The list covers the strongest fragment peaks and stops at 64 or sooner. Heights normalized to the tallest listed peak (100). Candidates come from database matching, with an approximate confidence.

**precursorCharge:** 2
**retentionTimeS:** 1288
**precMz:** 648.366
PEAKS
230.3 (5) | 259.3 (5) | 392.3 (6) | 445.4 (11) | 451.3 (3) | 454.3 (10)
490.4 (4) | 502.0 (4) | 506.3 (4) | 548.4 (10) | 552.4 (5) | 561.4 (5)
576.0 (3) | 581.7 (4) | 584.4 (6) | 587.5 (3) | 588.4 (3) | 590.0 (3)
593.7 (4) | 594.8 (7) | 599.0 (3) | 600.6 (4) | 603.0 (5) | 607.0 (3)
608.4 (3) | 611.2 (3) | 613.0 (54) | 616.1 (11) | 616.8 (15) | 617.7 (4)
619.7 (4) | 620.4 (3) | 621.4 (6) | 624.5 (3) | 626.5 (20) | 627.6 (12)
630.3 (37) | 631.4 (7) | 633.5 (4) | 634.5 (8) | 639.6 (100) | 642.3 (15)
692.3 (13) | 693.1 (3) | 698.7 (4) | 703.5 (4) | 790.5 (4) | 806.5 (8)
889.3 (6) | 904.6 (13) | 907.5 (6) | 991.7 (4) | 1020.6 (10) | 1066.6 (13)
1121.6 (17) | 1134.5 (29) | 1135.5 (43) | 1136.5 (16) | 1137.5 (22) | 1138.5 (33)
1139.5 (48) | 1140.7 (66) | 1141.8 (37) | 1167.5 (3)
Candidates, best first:
* [TMTpro]-SNSVNTITR (0.99)
Formula: C47[13C]7H95N15[15N]2O19
Monoisotopic mass: 1294.7166 Da
Bond coverage: 8 of 8
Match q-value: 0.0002
From protein: Centrosomal protein of 152 kDa (CEP152, O94986)
Residues: 1396-1404
Organism: Homo sapiens
Interpreted peaks:
b1	392.3
y4	490.4
b2	506.3
parent-H2O²⁺	639.6
b4	692.3
b4 13C	693.1
y6	703.5
y7	790.5
b5	806.5
b6-H2O	889.3
y8	904.6
b6	907.5
b7	1020.6
b8	1121.6

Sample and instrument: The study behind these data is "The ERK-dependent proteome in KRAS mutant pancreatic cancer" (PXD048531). Sample from Homo sapiens. Recorded for this sample: material: cultured cells; health: pancreatic ductal adenocarcinoma (KRAS mutant); extract: total peptides (global proteome); multiplexed conditions: SCH772984 1 uM vs vehicle (DMSO), 1 h and 24 h; fraction: 16. Peptides were generated by digestion with trypsin. Spectra from Orbitrap Fusion Lumos, fragmentation method CID. Low-resolution MS/MS; allow 0.5 m/z on fragment masses.